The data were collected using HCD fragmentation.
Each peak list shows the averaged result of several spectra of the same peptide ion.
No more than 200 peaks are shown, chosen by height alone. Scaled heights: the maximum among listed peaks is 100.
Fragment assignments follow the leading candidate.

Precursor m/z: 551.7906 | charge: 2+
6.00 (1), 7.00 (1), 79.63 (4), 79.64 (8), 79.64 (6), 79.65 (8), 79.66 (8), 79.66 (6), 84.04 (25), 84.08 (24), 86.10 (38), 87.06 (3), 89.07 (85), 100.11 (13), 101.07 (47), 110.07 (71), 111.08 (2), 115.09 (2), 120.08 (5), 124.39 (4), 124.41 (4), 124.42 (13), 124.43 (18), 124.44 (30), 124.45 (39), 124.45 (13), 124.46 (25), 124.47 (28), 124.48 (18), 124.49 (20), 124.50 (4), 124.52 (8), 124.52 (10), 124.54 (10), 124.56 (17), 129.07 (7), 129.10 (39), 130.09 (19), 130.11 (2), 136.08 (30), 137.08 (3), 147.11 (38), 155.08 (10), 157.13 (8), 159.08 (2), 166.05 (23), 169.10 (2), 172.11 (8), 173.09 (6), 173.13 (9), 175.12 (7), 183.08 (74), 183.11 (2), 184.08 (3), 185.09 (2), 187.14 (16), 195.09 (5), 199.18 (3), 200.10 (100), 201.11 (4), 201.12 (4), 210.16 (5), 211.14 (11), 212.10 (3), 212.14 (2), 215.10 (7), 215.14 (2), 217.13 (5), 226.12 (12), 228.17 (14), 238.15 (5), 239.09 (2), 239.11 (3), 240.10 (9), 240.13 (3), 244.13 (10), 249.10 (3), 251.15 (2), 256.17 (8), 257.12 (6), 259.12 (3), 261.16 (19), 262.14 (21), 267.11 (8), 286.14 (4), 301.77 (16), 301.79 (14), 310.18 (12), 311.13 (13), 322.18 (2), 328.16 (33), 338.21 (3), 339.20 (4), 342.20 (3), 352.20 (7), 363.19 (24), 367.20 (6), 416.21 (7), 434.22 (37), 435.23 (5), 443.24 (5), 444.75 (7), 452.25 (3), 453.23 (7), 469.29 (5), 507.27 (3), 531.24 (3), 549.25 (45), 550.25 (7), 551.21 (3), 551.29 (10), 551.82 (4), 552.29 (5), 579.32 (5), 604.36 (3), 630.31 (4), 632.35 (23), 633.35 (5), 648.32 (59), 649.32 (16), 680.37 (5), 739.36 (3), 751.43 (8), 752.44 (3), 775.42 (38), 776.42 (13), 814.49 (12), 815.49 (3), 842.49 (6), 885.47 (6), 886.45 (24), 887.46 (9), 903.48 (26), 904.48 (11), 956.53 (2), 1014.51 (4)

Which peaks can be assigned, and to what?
{"147.11": "y1 +K", "262.14": "y2 +D", "363.19": "y3 +T", "434.22": "y4 +A", "549.25": "y5 +D", "648.32": "y6 +V", "775.42": "y7 +I(+14.02)", "903.48": "y8 +Q", "200.10": "b2 +AQ", "328.16": "b3 +Q", "129.10": "y1-H2O", "130.09": "y1-NH3", "244.13": "y2-H2O", "416.21": "y4-H2O", "531.24": "y5-H2O", "630.31": "y6-H2O", "885.47": "y8-H2O", "886.45": "y8-NH3", "443.24": "y8-H2O 2+", "1014.51": "y9-NH3", "507.27": "y9-H2O 2+", "183.08": "b2-NH3", "311.13": "b3-NH3", "172.11": "a2", "286.14": "internal VDA", "342.20": "internal I(+14.02)VD", "84.04": "immonium Q-NH3", "84.08": "immonium K-NH3", "86.10": "immonium L/I", "101.07": "immonium Q", "130.11": "y1-H2O iso1", "184.08": "b2-NH3 iso1", "201.11": "b2 iso1", "435.23": "y4 iso1", "550.25": "y5 iso1", "649.32": "y6 iso1", "776.42": "y7 iso1", "887.46": "y8-NH3 iso1", "904.48": "y8 iso1"}

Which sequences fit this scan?
AQQI(+14.02)VDATDK
How sure: 99%
Not ruled out: none close

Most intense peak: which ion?
It is b2 at m/z 200.10: the first 2 residues (AQ), charge 1+.

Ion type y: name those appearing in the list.
y1, y2, y3, y4, y5, y6, y7 and y8.